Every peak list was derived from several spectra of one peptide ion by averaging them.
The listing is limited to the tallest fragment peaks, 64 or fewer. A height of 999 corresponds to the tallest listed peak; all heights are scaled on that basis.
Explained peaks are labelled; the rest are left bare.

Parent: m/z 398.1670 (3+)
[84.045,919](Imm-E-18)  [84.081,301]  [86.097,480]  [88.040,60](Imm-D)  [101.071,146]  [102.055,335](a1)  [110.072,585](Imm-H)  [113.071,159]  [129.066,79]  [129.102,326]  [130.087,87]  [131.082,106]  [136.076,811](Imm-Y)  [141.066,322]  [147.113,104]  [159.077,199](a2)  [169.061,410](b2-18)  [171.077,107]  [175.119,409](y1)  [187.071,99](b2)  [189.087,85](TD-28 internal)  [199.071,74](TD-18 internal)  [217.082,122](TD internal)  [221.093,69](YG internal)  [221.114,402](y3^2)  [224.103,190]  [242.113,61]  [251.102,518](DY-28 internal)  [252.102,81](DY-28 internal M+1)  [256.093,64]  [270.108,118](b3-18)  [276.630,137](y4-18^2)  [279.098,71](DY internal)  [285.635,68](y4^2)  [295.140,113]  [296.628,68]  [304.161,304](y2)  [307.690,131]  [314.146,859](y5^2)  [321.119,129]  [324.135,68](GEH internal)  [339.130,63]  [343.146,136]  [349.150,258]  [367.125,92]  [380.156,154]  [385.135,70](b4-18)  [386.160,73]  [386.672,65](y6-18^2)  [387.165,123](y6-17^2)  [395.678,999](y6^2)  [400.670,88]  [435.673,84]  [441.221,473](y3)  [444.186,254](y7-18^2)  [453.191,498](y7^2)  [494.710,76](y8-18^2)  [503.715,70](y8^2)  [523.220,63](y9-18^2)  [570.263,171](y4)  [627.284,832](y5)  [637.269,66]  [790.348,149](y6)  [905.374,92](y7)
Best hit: EGTDYGEHER
Probability: 99%
Modified residues: none; Molecular formula: C48H69N15O21; Matched intensity: 73%; Bonds covered: 8 of 9; Order taken from the database: E1-G2

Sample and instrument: The sample originates from Escherichia coli. MS/MS fragmentation: HCD.